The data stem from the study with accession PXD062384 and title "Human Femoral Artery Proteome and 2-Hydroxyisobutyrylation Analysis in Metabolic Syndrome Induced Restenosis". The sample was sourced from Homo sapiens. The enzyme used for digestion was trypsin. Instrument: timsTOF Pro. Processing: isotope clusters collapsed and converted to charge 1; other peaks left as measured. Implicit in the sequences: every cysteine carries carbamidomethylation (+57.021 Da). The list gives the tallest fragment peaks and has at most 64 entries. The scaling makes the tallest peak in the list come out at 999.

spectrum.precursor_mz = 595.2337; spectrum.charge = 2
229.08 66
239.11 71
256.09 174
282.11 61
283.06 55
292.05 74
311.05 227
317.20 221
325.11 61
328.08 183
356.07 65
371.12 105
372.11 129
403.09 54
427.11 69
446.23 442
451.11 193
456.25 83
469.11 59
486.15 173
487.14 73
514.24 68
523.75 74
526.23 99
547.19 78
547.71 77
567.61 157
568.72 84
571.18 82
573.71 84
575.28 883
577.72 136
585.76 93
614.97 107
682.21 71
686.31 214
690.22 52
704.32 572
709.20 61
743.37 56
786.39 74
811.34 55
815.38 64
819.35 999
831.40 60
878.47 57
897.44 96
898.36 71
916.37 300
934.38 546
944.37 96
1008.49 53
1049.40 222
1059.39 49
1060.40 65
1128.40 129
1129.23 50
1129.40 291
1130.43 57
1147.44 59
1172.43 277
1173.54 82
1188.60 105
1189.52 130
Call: (+26)-NDDDEEEAAR, probable, 90%
Intensity explained: 51%; Bond coverage: 7 of 9; Protein match: Caldesmon (CALD1, Q05682); Location: 30-39; Observed mass: 1188.453 Da; Stretches of unproven order: A8-R10
Interpreted peaks:
229.08 66 ?
239.11 71 ?
256.09 174 b2
282.11 61 ?
283.06 55 ?
292.05 74 ?
311.05 227 ?
317.20 221 y3
325.11 61 ?
328.08 183 ?
356.07 65 ?
371.12 105 b3
372.11 129 ?
403.09 54 ?
427.11 69 ?
446.23 442 y4
451.11 193 ?
456.25 83 ?
469.11 59 b4-NH3
486.15 173 b4
487.14 73 ?
514.24 68 ?
523.75 74 ?
526.23 99 ?
547.19 78 ?
547.71 77 ?
567.61 157 ?
568.72 84 ?
571.18 82 ?
573.71 84 ?
575.28 883 y5
577.72 136 ?
585.76 93 ?
614.97 107 ?
682.21 71 ?
686.31 214 y6-H2O
690.22 52 ?
704.32 572 y6
709.20 61 ?
743.37 56 ?
786.39 74 ?
811.34 55 ?
815.38 64 ?
819.35 999 y7
831.40 60 ?
878.47 57 ?
897.44 96 ?
898.36 71 ?
916.37 300 y8-H2O
934.38 546 y8
944.37 96 ?
1008.49 53 ?
1049.40 222 y9
1059.39 49 ?
1060.40 65 ?
1128.40 129 ?
1129.23 50 ?
1129.40 291 ?
1130.43 57 ?
1147.44 59 ?
1172.43 277 ?
1173.54 82 ?
1188.60 105 ?
1189.52 130 ?